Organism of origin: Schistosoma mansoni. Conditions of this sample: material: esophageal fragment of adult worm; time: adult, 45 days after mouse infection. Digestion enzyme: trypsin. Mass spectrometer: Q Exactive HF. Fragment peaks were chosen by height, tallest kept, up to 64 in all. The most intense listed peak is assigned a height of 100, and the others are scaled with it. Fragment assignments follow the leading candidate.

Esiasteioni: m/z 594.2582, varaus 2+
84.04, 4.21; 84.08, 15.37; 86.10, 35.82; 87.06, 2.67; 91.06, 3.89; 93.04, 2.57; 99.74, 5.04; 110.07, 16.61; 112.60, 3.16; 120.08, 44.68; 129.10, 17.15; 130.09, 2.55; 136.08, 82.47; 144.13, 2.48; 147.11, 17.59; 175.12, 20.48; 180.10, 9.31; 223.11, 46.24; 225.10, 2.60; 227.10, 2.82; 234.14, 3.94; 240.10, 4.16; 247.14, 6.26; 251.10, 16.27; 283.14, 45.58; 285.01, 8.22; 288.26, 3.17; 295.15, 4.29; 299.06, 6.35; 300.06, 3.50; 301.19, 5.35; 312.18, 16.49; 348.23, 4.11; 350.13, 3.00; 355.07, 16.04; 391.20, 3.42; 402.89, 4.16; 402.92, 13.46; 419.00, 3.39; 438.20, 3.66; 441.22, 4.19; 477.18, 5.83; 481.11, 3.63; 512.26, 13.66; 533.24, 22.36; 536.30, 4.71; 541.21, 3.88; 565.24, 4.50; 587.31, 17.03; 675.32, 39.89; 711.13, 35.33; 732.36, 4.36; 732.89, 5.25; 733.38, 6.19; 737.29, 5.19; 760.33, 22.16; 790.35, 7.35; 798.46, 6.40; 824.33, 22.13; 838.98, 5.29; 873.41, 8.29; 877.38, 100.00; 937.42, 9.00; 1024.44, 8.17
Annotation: 84.04 imm E-H2O; 110.07 imm H; 120.08 imm F; 136.08 imm Y; 175.12 y1+; 283.14 a2+; 295.15 y2-NH3+; 312.18 y2+; 350.13 int. FSD; 441.22 y3+; 512.26 y4+; 675.32 y5+; 790.35 y6+; 877.38 y7+; 1024.44 y8+
Candidate sequences: {"YFSDYAEHR": "99%"}
Elemental formula: C54H70N14O17
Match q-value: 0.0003
Source protein: ATP synthase f chain, mitochondrial-related (G4LVE7)
Location: 92-100
Species: Schistosoma mansoni
Neutral mass: 1186.502 Da
Order taken from the database: none